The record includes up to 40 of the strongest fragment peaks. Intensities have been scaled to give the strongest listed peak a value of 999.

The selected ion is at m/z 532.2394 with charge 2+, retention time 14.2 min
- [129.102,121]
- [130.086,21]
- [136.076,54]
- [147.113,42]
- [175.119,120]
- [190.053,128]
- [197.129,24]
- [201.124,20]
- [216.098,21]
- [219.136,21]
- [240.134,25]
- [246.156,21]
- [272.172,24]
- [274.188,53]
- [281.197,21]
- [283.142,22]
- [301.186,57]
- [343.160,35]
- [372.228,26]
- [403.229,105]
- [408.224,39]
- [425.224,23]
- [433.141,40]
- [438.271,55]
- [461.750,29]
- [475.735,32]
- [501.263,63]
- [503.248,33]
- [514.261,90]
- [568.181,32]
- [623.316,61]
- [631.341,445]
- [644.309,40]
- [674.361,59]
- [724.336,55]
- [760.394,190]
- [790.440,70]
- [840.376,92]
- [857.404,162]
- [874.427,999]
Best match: [Acetyl]-M[Oxidation]NEVEVER
Certainty: near certain
Close rivals: nothing close
Chemical formula: C42H70N12O18S
Calculated monoisotopic mass: 1062.4652 Da
Precursor mass error: -0.9 ppm
Intensity explained: 59%
Bonds covered: 4 of 7
Observed mass: 1062.464 Da
Fragment ions: y1 175.119, y3 403.229, y5 631.341, y7 874.427, b1 190.053, b3 433.141, y4-H2O 514.261, y7-NH3 857.404, int(NEV) 343.160

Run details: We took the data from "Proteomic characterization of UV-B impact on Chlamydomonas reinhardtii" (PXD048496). Taxonomy: Chlamydomonas reinhardtii. Sample conditions: material: cells, membrane-enriched pellet; treatment: UV-B; time: 16 h; medium: High Salt Medium. The protein sample was treated with trypsin for digestion. Mass spectrometer used: Q Exactive HF.